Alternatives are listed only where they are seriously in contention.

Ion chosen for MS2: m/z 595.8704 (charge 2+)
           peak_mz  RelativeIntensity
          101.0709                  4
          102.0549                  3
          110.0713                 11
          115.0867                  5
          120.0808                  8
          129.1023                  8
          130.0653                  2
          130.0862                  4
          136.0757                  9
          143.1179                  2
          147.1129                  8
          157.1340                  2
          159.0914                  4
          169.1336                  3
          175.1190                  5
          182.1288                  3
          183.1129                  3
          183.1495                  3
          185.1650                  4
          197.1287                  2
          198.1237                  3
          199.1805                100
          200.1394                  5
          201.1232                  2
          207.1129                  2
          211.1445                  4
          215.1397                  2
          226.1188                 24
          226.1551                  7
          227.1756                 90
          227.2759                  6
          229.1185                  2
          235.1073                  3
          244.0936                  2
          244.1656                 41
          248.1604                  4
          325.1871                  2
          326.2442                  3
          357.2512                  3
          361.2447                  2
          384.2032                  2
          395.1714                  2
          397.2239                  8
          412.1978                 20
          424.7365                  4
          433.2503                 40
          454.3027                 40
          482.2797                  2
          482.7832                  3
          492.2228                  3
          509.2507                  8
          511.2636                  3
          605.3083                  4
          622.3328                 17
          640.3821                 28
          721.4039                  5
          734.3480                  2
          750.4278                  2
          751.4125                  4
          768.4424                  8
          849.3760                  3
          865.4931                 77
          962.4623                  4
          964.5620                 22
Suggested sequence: LIVPQWPLPK (confidence 99%)
Monoisotopic mass: 1189.7223 Da
Precursor mass error: +3.3 ppm
Intensity explained: 83%
Measured neutral mass: 1189.726 Da
Order taken from the database: none
Peak assignments: 101.0709 (imm. Q), 129.1023 (y1-H2O), 130.0862 (y1-NH3), 147.1129 (y1), 159.0914 (imm. W), 169.1336 (int. VP-CO), 183.1495 (int. PL-CO), 197.1287 (int. VP), 198.1237 (int. PQ-CO), 199.1805 (a2), 211.1445 (int. PL), 226.1188 (int. PQ), 226.1551 (y2-H2O), 227.1756 (b2), 244.1656 (y2), 325.1871 (int. VPQ), 326.2442 (b3), 357.2512 (y3), 397.2239 (int. WPL), 412.1978 (int. PQW), 424.7365 (y7-NH3++), 433.2503 (y7++), 454.3027 (y4), 482.7832 (y8++), 509.2507 (int. PQWP), 511.2636 (int. VPQW), 622.3328 (int. PQWPL), 640.3821 (y5), 751.4125 (y6-NH3), 768.4424 (y6), 865.4931 (y7), 964.5620 (y8)

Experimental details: Cleaved with trypsin. Acquired with HCD fragmentation.